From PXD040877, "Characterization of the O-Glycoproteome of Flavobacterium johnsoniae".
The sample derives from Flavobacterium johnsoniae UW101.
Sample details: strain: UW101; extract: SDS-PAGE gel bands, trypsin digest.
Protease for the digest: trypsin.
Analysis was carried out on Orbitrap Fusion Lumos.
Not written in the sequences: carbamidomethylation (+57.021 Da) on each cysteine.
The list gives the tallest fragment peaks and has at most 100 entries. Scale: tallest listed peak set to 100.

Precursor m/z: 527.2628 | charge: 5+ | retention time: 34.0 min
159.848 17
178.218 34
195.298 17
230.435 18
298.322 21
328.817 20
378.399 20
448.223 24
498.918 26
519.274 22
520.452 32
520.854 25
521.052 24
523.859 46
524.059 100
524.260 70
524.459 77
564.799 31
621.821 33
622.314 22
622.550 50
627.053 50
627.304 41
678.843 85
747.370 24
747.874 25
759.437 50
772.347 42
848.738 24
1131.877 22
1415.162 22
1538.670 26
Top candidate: KEEGGRHTPFHNNYRPQFYVR - 0.90
Elemental formula: C118H170N38O32
Mass error: -2.5 ppm
Intensity explained: 45%
Bonds covered: 5 of 20
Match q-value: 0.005
From protein: Elongation factor Tu (tuf, A5FIJ9)
Position in protein: 315-335
Organism: Flavobacterium johnsoniae
Fragment annotation: 564.799 [y8++] | 621.821 [y9++] | 678.843 [y10++] | 747.370 [y11++] | 448.223 [b8++] | 523.859 [prec-NH3^5] | 524.059 [prec-NH3^5 iso1] | 524.260 [prec-NH3^5 iso2] | 524.459 [prec-NH3^5 iso3] | 747.874 [y11++ iso1]